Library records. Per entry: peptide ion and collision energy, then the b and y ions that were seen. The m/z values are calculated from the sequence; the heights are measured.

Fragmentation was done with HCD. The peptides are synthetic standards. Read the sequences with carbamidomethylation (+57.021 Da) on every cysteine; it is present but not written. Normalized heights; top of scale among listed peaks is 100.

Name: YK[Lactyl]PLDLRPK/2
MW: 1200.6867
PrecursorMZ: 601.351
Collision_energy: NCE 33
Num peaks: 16
147.113 2 y1
244.166 1 y2
364.187 17 b2
371.235 1 y6^2
400.267 1 y3
419.761 10 y7^2
461.239 1 b3
513.351 22 y4
519.819 4 y8^2
528.298 1 b8^2
628.378 7 y5
741.462 4 y6
802.435 1 b6
838.515 100 y7
958.536 1 b7
1038.631 1 y8

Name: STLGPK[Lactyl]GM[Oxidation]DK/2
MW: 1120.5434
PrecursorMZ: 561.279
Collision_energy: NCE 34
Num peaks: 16
147.113 6 y1
189.087 29 b2
262.140 4 y2
302.171 2 b3
333.660 1 y5^2
359.193 5 b4
382.186 49 y6^2
409.175 4 y3
410.697 38 y7^2
466.197 30 y4
467.239 18 y8^2
666.313 11 y5
763.365 47 y6
820.387 100 y7
933.471 26 y8
1034.519 1 y9

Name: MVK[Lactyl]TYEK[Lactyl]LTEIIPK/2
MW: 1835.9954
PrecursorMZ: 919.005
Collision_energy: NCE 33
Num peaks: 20
147.113 19 y1
231.116 9 b2
244.166 100 y2
357.250 17 y3
431.232 39 b3
470.334 6 y4
532.280 7 b4
599.376 6 y5
695.343 3 b5
700.424 11 y6
813.508 9 y7
1013.624 10 y8
1024.502 3 b7
1137.586 5 b8
1142.667 11 y9
1238.634 3 b9
1305.730 17 y10
1367.676 3 b10
1406.778 18 y11
1606.894 5 y12

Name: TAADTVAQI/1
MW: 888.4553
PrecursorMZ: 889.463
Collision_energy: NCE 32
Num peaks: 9
173.092 60 b2
244.129 29 b3
260.160 23 y2
331.198 15 y3
359.156 100 b4
460.204 75 b5
559.272 46 b6
630.309 21 b7
758.368 4 b8